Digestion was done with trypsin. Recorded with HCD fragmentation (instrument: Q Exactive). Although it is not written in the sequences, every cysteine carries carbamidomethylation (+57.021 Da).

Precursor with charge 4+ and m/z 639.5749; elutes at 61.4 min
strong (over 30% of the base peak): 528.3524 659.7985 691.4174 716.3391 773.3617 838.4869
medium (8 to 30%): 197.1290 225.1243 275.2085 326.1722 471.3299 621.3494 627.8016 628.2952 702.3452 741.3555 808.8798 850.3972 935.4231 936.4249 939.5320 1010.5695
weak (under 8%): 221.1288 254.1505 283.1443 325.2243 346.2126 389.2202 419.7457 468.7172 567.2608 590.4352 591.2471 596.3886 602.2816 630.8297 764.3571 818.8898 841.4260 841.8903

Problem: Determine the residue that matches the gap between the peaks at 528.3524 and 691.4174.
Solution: The difference is 163.0650, which corresponds to tyrosine (Y), residue mass 163.0633.

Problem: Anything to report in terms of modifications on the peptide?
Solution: Yes, specifically cyclisation to pyroglutamate on the N-terminus and oxidation on M8.

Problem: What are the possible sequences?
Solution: [Gln->pyro-Glu]-QLTLQHHM[Oxidation]GSADLNATFYGPVKK
Assignment confidence: 99%
Other contenders: n/a

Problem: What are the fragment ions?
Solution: y2 (275.2085) | y4 (471.3299) | y5 (528.3524) | y6 (691.4174) | y6++ (346.2126) | y7 (838.4869) | y7++ (419.7457) | y8 (939.5320) | y9 (1010.5695) | b2 (225.1243) | b3 (326.1722) | b7 (841.4260) | b11++ (602.2816) | b12++ (659.7985) | b13++ (716.3391) | b14++ (773.3617) | b15++ (808.8798) | b14-H2O++ (764.3571) | b16-H2O++ (850.3972) | a2 (197.1290) | int. GPV (254.1505) | int. PVK (325.2243)

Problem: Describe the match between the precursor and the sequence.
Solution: Error +2.6 ppm vs. calculated m/z 639.5732.

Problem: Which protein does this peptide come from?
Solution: Cullin-3 (CUL3, Q13618, Homo sapiens), residues 547 to 569 (other genes whose proteins hold it: 2).